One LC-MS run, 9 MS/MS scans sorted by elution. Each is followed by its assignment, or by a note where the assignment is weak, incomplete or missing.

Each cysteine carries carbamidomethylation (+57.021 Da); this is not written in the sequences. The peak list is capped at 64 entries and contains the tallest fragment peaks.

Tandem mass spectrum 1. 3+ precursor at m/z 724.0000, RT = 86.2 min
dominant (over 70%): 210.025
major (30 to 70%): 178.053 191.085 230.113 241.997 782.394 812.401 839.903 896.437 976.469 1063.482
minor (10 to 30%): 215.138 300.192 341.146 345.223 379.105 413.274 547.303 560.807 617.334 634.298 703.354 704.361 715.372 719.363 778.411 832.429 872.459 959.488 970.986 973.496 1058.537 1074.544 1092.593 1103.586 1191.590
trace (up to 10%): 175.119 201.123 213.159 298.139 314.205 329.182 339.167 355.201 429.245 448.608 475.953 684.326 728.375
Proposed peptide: SMCLDGTTLKDTNVCEGIR
P(correct): 99%
Alternative assignments: n/a
Neutral mass: 2168.978 Da
Assigned peaks: 175.119 -> y1, 191.085 -> a2, 345.223 -> y3, 379.105 -> b3, 634.298 -> y5, 703.354 -> y12++, 782.394 -> y14++, 839.903 -> y15++, 896.437 -> y16++, 976.469 -> y17++, 1063.482 -> y9, 1191.590 -> y10

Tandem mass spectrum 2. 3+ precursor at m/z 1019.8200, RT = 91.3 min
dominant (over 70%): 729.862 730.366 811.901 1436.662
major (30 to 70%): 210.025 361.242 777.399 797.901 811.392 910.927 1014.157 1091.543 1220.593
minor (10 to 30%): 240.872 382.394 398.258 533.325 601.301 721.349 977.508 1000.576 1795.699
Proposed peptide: GEKPVREYLEEQYSEENTVDEATTLK
P(correct): 90%
Alternative assignments: n/a
Neutral mass: 3056.438 Da
Assigned peaks: 361.242 -> y3, 533.325 -> y5, 601.301 -> b10++, 721.349 -> b12-NH3++, 729.862 -> b12++, 730.366 -> b12++ iso1, 777.399 -> y7, 811.392 -> b13++, 811.901 -> b13++ iso1, 910.927 -> b15-NH3++, 977.508 -> y9, 1014.157 -> p-NH3+++, 1091.543 -> y10, 1220.593 -> y11, 1436.662 -> y13

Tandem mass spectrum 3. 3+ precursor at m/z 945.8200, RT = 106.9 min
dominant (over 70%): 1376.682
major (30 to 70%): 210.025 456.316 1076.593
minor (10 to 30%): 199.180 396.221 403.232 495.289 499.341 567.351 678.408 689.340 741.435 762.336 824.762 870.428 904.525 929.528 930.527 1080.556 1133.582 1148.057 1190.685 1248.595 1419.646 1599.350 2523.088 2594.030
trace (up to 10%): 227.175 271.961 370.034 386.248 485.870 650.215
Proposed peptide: ILSQVHYYEDGNVQLFSEKEPVLK
P(correct): 90%
Alternative assignments: n/a
Neutral mass: 2834.438 Da
Assigned peaks: 199.180 -> a2, 227.175 -> b2, 456.316 -> y4, 567.351 -> y5-H2O, 870.428 -> y22+++, 929.528 -> y8, 1076.593 -> y9, 1148.057 -> y19++, 1248.595 -> b10, 1419.646 -> b12

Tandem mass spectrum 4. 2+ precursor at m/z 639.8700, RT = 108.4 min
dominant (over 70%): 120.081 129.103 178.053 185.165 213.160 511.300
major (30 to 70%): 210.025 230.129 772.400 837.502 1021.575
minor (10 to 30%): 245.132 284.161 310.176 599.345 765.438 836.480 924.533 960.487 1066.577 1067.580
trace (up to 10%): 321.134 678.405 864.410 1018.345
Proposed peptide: VLTEASLLAAYK
P(correct): 90%
Alternative assignments: n/a
Neutral mass: 1277.725 Da
Assigned peaks: 129.103 -> y1-H2O, 185.165 -> a2, 213.160 -> b2, 310.176 -> y2, 678.405 -> y6, 765.438 -> y7, 836.480 -> y8, 1066.577 -> y10, 1067.580 -> y10 iso1

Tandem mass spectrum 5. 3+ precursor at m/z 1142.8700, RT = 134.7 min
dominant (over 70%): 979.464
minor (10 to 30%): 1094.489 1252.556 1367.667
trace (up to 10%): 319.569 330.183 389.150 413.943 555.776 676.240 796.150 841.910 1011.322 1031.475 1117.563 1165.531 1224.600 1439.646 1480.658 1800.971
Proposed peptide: YDTPGCPTLPHHLIALCDISADPGGSVEFMR
P(correct): 60%
Alternative assignments: n/a
Neutral mass: 3425.588 Da
Assigned peaks: 389.150 -> int(LCD), 676.240 -> b6-H2O, 979.464 -> y9, 1031.475 -> b18++, 1094.489 -> y10, 1165.531 -> y11, 1252.556 -> y12, 1480.658 -> y14

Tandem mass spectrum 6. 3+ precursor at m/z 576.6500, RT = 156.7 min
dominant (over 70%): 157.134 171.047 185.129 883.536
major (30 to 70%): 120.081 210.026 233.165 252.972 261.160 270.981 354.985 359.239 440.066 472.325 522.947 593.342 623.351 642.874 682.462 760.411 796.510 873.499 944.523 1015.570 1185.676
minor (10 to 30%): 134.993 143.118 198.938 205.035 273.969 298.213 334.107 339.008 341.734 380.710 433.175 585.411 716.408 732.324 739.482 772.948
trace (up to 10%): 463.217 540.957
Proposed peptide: SDMVLEGISGGPLLALR
P(correct): 99%
Alternative assignments: n/a
Neutral mass: 1726.928 Da
Assigned peaks: 298.213 -> int(LLA), 334.107 -> b3, 341.734 -> y6++, 359.239 -> y3, 433.175 -> b4, 472.325 -> y4, 585.411 -> y5, 682.462 -> y6, 732.324 -> b7, 739.482 -> y7, 796.510 -> y8, 883.536 -> y9

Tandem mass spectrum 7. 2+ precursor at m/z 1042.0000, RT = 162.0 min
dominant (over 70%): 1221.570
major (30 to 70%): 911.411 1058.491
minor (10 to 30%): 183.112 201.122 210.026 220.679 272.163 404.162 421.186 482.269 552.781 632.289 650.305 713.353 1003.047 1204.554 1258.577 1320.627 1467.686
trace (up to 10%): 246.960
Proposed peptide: LSAACLFVYFNSNNFTSK
P(correct): 90%
Alternative assignments: n/a
Neutral mass: 2081.985 Da
Assigned peaks: 183.112 -> b2-H2O, 201.122 -> b2, 272.163 -> b3, 482.269 -> y4, 911.411 -> y8, 1058.491 -> y9, 1221.570 -> y10, 1320.627 -> y11, 1467.686 -> y12

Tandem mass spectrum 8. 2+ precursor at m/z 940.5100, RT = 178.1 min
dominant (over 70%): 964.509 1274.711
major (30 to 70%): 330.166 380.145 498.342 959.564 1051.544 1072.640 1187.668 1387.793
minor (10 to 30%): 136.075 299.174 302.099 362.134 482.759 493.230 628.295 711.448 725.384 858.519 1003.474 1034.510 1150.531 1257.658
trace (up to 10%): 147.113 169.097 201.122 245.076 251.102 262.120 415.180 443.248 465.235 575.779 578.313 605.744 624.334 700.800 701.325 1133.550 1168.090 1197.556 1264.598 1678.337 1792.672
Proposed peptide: YSELLSDITFNVPILR
P(correct): 99%
Alternative assignments: n/a
Neutral mass: 1879.005 Da
Assigned peaks: 136.075 -> Y immonium, 201.122 -> int(LS), 251.102 -> b2, 262.120 -> int(FN), 330.166 -> int(SEL), 362.134 -> b3-H2O, 380.145 -> b3, 443.248 -> int(SELL), 465.235 -> a4, 493.230 -> b4, 498.342 -> y4, 711.448 -> y6, 858.519 -> y7, 959.564 -> y8, 1072.640 -> y9, 1187.668 -> y10, 1274.711 -> y11, 1387.793 -> y12

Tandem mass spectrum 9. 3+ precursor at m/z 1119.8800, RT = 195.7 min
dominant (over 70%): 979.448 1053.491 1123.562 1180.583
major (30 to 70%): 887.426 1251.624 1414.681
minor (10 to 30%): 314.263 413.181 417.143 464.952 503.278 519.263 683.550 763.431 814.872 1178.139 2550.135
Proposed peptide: VLDPEWTVLSIFPSPMMYAGPTEVQWHAR
P(correct): 60%
Alternative assignments: n/a
Neutral mass: 3356.618 Da
Assigned peaks: 413.181 -> int(PEW), 979.448 -> y17++, 1123.562 -> y9, 1180.583 -> y10, 1251.624 -> y11, 1414.681 -> y12

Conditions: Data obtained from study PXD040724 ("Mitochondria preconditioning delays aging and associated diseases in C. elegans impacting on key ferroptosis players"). Sample origin: Caenorhabditis elegans. Sample conditions: material: whole worms; extract: tryptic digest of worm lysate. The proteins had been digested by trypsin. These spectra were measured on Q Exactive.